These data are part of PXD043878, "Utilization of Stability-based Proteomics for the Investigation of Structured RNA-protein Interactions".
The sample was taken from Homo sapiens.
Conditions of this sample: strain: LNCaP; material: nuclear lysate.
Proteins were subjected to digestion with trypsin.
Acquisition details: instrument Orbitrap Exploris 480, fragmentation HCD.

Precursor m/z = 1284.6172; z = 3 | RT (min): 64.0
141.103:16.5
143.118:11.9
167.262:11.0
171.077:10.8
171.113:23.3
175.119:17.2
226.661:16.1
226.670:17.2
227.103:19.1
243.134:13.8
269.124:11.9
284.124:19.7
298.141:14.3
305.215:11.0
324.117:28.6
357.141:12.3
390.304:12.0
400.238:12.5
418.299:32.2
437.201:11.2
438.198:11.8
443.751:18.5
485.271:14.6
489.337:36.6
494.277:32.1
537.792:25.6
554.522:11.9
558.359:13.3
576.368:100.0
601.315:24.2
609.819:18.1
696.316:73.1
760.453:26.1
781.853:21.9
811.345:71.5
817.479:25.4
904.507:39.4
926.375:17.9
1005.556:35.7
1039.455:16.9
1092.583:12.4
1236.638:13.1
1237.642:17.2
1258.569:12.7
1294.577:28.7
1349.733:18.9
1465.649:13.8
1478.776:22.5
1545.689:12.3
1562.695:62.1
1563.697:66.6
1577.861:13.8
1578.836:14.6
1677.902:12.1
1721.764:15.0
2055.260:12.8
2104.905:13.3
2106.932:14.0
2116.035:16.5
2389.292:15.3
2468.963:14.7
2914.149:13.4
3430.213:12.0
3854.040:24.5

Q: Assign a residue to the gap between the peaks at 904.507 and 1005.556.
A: The residue matching the gap of 101.049 is threonine (T), residue mass 101.048.

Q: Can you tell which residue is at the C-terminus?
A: R = arginine.

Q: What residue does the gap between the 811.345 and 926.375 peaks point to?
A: Spacing 115.030 -> aspartate (D), residue mass 115.027.

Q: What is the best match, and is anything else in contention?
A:
1. [TMTpro]-LASPSGSTSSGLEVVAPEGTSAPGGGPGTLDDSATIC[Methylthio]R [99%]

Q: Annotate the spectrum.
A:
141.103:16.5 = none
143.118:11.9 = int(GL-CO)
167.262:11.0 = none
171.077:10.8 = none
171.113:23.3 = int(GL)
175.119:17.2 = y1
226.661:16.1 = none
226.670:17.2 = none
227.103:19.1 = int(PE)
243.134:13.8 = int(LE)
269.124:11.9 = int(PGGG)
284.124:19.7 = int(PEG)
298.141:14.3 = int(APE)
305.215:11.0 = whole tag
324.117:28.6 = y2
357.141:12.3 = none
390.304:12.0 = a1
400.238:12.5 = none
418.299:32.2 = b1
437.201:11.2 = y3
438.198:11.8 = none
443.751:18.5 = none
485.271:14.6 = none
489.337:36.6 = b2
494.277:32.1 = none
537.792:25.6 = none
554.522:11.9 = none
558.359:13.3 = b3-H2O
576.368:100.0 = b3
601.315:24.2 = none
609.819:18.1 = none
696.316:73.1 = y6
760.453:26.1 = b5
781.853:21.9 = y16^2
811.345:71.5 = y7
817.479:25.4 = b6
904.507:39.4 = b7
926.375:17.9 = y8
1005.556:35.7 = b8
1039.455:16.9 = y9
1092.583:12.4 = b9
1236.638:13.1 = b11
1237.642:17.2 = b11 iso1
1258.569:12.7 = none
1294.577:28.7 = y12
1349.733:18.9 = b12
1465.649:13.8 = y15
1478.776:22.5 = b13
1545.689:12.3 = y16-NH3
1562.695:62.1 = y16
1563.697:66.6 = y16 iso1
1577.861:13.8 = none
1578.836:14.6 = none
1677.902:12.1 = none
1721.764:15.0 = none
2055.260:12.8 = none
2104.905:13.3 = none
2106.932:14.0 = none
2116.035:16.5 = none
2389.292:15.3 = none
2468.963:14.7 = none
2914.149:13.4 = none
3430.213:12.0 = none
3854.040:24.5 = none

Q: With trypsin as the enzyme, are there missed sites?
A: No missed cleavages.